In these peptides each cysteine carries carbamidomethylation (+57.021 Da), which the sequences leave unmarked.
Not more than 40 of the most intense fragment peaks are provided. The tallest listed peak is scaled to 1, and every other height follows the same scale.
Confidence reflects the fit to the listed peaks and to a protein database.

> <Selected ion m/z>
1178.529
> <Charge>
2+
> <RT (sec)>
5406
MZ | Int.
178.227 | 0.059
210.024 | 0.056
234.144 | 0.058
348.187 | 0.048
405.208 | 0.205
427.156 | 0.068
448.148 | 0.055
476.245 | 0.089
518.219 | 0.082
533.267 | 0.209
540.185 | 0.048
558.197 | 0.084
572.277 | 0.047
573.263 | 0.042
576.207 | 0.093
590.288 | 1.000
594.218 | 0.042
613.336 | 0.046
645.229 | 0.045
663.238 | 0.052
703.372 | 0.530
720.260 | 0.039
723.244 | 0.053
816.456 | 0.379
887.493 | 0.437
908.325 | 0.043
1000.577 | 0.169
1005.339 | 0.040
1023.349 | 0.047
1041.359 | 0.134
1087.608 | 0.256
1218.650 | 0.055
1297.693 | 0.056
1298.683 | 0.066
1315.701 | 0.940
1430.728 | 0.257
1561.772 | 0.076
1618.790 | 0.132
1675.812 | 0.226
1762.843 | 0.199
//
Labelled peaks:
| m/z | ion |
|---|---|
| 234.144 | y2+ |
| 348.187 | y3+ |
| 405.208 | y4+ |
| 476.245 | y5+ |
| 533.267 | y6+ |
| 590.288 | y7+ |
| 703.372 | y8+ |
| 816.456 | y9+ |
| 887.493 | y10+ |
| 1000.577 | y11+ |
| 1087.608 | y12+ |
| 1218.650 | y13+ |
| 1315.701 | y14+ |
| 1430.728 | y15+ |
| 1561.772 | y16+ |
| 1618.790 | y17+ |
| 1675.812 | y18+ |
| 1762.843 | y19+ |
| 594.218 | b7+ |
| 1041.359 | b12+ |
| 572.277 | y7-H2O+ |
| 573.263 | y7-NH3+ |
| 1297.693 | y14-H2O+ |
| 1298.683 | y14-NH3+ |
| 576.207 | b7-H2O+ |
| 663.238 | b8-H2O+ |
| 720.260 | b9-H2O+ |
| 908.325 | b11-H2O+ |
| 1023.349 | b12-H2O+ |
| 613.336 | internal PMSLAL |
Best hit: GSASSGM(+15.99)SGGMDPMSLALLGGAGNSK (confidence 99%)
PTMs: oxidation on M7 | Calculated monoisotopic mass: 2355.0505 Da | Intensity explained: 91%

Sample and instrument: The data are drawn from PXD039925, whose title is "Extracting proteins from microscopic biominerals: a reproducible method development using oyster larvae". The sample originates from Magallana hongkongensis. The protein sample was treated with trypsin for digestion. Spectra from Orbitrap Fusion Lumos, fragmentation method HCD.